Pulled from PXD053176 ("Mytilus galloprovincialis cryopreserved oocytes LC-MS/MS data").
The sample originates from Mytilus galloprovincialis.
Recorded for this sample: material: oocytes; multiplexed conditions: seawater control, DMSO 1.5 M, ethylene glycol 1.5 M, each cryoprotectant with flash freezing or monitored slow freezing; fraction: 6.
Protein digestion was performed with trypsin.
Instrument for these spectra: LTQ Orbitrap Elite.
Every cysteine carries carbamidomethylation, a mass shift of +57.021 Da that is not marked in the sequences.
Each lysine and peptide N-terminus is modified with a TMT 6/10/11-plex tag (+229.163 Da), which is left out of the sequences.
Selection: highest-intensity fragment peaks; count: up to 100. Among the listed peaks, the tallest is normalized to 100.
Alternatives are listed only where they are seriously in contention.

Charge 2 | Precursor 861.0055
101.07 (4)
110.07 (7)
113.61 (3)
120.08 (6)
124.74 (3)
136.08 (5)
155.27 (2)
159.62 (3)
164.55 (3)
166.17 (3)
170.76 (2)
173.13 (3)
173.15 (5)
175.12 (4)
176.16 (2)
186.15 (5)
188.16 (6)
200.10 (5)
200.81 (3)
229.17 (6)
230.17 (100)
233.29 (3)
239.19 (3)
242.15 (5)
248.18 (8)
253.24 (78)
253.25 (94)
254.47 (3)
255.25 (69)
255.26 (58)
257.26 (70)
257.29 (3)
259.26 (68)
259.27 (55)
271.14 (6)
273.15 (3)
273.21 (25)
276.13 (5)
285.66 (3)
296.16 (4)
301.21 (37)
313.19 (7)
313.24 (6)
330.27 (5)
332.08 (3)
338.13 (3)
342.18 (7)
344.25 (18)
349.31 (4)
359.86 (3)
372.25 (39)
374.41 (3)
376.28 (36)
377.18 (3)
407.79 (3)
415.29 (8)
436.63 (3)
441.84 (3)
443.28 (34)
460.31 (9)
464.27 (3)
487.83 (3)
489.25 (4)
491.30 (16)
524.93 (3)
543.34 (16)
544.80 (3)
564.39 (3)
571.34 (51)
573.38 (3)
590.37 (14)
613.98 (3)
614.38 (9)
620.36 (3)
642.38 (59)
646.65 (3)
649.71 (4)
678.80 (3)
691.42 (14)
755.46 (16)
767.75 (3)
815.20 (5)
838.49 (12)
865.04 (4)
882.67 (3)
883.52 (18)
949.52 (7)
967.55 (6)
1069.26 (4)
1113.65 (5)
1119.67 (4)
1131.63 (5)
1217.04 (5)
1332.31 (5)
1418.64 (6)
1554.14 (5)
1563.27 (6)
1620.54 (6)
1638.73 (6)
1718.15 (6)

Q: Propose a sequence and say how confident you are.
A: AAAQAIQFTVDK
P(correct): 0.99

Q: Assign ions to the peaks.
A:
- immonium Q, 101.07
- immonium F, 120.08
- intact tag, 230.17
- internal-AAQ, 271.14
- a1, 273.21
- b1, 301.21
- internal-QAI, 313.19
- internal-AAQA, 342.18
- a2, 344.25
- b2, 372.25
- y1, 376.28
- internal-QFT, 377.18
- a3, 415.29
- b3, 443.28
- y2, 491.30
- a4, 543.34
- b4, 571.34
- y3, 590.37
- a5, 614.38
- b5, 642.38
- y4, 691.42
- b6, 755.46
- y5, 838.49
- b7, 883.52
- y6-NH3, 949.52
- b9, 1131.63

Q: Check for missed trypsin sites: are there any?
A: Count: 0.

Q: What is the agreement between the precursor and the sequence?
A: +2.3 ppm, based on a calculated m/z of 861.0035.

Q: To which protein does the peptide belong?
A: Ribonucleoside-diphosphate reductase subunit M1 (MGAL_10B016228, A0A8B6FGC7), residues 381 to 392.

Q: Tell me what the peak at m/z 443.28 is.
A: At m/z 443.28 the ion is b3, which denotes the first 3 residues (AAA), charge 1+.